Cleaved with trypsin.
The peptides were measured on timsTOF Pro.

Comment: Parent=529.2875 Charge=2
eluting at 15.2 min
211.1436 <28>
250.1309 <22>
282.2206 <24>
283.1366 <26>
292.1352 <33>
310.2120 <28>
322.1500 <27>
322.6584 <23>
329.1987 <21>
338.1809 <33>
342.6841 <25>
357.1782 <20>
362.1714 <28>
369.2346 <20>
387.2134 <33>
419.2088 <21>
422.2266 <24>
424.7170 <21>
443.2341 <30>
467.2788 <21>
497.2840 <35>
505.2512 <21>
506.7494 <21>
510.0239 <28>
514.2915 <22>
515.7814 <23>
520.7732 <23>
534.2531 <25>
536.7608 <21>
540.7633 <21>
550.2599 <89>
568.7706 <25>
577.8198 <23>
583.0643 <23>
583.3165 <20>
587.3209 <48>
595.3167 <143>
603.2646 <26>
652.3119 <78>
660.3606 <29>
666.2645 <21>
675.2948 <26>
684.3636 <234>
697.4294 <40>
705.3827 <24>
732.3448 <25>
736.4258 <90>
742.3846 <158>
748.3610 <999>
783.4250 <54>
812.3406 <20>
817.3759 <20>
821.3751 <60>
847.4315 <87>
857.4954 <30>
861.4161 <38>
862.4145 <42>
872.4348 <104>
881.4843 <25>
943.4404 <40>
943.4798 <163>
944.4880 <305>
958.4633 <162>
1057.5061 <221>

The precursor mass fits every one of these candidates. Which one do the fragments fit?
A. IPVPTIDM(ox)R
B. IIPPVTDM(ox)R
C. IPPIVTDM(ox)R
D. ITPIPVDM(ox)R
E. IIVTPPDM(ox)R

IPVPTIDM(ox)R, labeled A.

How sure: very strong, 99%
Assignments: 211.1436 b2 | 282.2206 a3 | 310.2120 b3 | 322.1500 y2 | 520.7732 parent-NH3²⁺ | 550.2599 y4 | 684.3636 y6-CH4SO | 736.4258 b7 | 748.3610 y6 | 847.4315 y7 | 944.4880 y8